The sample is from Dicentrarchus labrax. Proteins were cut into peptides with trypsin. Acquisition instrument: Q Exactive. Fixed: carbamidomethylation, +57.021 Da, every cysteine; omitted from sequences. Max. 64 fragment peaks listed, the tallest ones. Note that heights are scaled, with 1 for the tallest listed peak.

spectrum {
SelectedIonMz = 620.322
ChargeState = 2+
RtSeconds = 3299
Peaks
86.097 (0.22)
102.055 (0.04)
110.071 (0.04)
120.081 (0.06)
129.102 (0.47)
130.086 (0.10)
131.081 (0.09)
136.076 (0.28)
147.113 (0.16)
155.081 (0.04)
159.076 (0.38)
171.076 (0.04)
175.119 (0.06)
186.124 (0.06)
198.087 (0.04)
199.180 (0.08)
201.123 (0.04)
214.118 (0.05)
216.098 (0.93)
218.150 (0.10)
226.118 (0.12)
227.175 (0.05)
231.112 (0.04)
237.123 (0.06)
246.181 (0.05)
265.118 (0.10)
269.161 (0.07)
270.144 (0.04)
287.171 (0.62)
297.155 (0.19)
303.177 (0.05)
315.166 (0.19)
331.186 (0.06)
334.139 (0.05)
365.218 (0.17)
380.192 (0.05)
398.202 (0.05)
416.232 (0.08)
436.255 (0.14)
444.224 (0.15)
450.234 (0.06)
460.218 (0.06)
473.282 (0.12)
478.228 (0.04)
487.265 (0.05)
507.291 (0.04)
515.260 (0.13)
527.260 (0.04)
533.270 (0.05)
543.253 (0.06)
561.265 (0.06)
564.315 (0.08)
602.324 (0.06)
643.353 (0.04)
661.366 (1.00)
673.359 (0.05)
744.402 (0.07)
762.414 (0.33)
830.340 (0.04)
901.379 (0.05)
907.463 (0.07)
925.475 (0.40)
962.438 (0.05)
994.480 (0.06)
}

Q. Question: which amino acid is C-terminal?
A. The residue is lysine (K).

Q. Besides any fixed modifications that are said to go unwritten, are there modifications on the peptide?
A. No, there is none to report.

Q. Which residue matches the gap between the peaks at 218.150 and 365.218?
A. Subtraction gives 147.068, which matches the residue mass of phenylalanine (F) (147.068).

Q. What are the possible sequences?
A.
1. TGGVYTPGAAFAK, probability 99%

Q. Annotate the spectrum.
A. 120.081 is imm F, 129.102 is y1-H2O, 130.086 is y1-NH3, 131.081 is a2, 136.076 is imm Y, 147.113 is y1, 155.081 is internal PG, 159.076 is b2, 198.087 is b3-H2O, 201.123 is y2-NH3, 214.118 is internal GGV, 216.098 is b3, 218.150 is y2, 226.118 is internal PGA, 237.123 is internal YT-CO, 265.118 is internal YT, 287.171 is a4, 297.155 is b4-H2O, 315.166 is b4, 331.186 is y7(2+), 365.218 is y3, 436.255 is y4, 444.224 is internal PGAAF, 450.234 is a5, 460.218 is b5-H2O, 478.228 is b5, 507.291 is y5, 515.260 is internal PGAAFA, 561.265 is b6-H2O, 564.315 is y6, 661.366 is y7, 744.402 is y8-H2O, 762.414 is y8, 907.463 is y9-H2O, 925.475 is y9

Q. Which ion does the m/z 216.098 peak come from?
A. m/z 216.098 is identified as b3, representing the first 3 residues (TGG), charge 1+.

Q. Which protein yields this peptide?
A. Saccharopine dehydrogenase-like oxidoreductase (LOC127351551, A0A8C4DQ07), residues 398 to 410.